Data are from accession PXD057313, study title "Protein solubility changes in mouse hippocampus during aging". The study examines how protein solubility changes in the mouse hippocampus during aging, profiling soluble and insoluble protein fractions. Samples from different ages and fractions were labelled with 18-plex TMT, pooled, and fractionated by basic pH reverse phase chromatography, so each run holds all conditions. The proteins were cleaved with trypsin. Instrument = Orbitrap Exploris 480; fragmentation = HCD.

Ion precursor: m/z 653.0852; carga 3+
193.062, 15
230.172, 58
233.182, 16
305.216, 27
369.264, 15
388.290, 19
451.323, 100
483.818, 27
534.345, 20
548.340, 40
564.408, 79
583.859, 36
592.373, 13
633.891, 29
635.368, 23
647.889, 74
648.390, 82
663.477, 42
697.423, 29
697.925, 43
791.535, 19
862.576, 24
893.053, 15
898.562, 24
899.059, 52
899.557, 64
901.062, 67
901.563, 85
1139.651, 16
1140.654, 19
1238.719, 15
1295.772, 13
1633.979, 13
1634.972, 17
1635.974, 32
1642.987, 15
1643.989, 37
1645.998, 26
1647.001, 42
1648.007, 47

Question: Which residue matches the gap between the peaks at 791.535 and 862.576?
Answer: Between the peaks lies a gap of 71.041, matching alanine (A), for which the residue mass is 71.037.

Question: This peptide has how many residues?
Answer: The peptide is 9 residues long.

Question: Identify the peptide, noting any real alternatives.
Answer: (tmtpro)-K(tmtpro)TQEAQVLK(tmtpro) [very high, 99%]

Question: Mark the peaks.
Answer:
305.216,tag ion
369.264,b1^2+
451.323,y1
483.818,b3^2+
548.340,b4^2+
564.408,y2
583.859,b5^2+
647.889,b6^2+
648.390,b6^2+ isotope
663.477,y3
697.423,b7^2+
697.925,b7^2+ isotope
791.535,y4
862.576,y5